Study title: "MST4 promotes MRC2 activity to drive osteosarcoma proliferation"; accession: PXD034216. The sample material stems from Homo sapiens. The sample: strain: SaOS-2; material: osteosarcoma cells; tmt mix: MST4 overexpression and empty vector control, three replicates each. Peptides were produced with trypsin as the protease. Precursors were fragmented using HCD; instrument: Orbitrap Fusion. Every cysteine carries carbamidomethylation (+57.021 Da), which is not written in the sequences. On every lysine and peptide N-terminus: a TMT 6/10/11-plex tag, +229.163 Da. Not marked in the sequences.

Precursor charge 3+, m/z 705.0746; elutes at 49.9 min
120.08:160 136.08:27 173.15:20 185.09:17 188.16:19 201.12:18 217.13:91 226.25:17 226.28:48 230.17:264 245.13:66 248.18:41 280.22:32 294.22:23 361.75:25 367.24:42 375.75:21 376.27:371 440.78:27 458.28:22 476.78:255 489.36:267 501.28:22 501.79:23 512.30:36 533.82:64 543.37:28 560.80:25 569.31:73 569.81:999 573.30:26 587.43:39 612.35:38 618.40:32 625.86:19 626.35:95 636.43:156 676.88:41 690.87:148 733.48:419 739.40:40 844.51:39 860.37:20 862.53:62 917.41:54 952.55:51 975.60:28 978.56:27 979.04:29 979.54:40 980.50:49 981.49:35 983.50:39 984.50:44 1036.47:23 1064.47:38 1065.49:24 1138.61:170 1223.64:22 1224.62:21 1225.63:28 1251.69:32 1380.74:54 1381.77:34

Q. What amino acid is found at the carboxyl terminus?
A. It is lysine (K).

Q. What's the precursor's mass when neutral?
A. 2112.202 Da, which is the difference m/z − 1.00728 multiplied by 3.

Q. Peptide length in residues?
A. Peptide length = 12 residues.

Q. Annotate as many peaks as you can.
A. {"120.08": "imm. F", "136.08": "imm. Y", "217.13": "internal-PF-CO", "230.17": "cleaved tag", "245.13": "internal-PF", "294.22": "b1^2", "367.24": "y4^2", "375.75": "b2^2", "376.27": "y1", "476.78": "b4^2", "489.36": "y2", "512.30": "b5^2", "560.80": "b6-H2O^2", "569.81": "b6^2", "587.43": "b1", "626.35": "b7^2", "636.43": "y3", "690.87": "b8^2", "733.48": "y4", "739.40": "b9^2", "844.51": "y5-H2O", "952.55": "b4", "975.60": "y6", "1138.61": "b6", "1251.69": "b7", "1380.74": "b8"}

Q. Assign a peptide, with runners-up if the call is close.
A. KYSDADIEPFLK (near certain)

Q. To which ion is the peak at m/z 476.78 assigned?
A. m/z 476.78 is assigned as b4^2, that is, the first 4 residues (KYSD), charge 2+.